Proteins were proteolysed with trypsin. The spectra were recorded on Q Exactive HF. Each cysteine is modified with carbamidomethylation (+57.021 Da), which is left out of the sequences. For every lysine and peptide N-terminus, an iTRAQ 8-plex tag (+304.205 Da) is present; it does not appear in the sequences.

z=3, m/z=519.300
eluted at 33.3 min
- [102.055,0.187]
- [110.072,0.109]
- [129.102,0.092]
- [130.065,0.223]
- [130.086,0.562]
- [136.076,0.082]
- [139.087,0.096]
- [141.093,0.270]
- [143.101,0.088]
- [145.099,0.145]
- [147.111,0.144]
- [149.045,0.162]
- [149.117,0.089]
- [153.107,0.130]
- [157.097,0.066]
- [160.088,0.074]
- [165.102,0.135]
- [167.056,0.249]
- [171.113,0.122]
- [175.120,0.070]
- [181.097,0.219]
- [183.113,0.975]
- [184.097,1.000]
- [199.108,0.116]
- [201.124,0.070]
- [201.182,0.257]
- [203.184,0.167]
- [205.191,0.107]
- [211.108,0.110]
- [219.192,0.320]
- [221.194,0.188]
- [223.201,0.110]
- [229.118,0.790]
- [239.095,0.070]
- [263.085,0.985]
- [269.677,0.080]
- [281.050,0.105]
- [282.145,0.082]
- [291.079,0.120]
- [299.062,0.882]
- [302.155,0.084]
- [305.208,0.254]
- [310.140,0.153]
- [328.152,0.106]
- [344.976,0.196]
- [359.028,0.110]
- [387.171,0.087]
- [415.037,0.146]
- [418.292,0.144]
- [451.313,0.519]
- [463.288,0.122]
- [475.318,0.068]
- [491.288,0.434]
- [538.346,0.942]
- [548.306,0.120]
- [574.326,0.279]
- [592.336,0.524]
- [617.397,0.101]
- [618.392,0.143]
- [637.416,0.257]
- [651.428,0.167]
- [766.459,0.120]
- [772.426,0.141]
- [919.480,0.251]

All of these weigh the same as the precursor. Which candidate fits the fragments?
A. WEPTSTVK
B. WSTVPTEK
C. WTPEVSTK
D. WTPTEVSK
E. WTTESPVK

WTPTEVSK, option D. Totals of matched b and y ions: 3 for A, 2 for B, 3 for C, 8 for D and 3 for E.

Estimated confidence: near certain
Interpreted peaks:
538.346 y2
592.336 b2
451.313 y1
491.288 b1
574.326 b2-H2O
637.416 y3
919.480 b5
102.055 immonium E
772.426 b4-H2O
463.288 a1
766.459 y4
269.677 y2++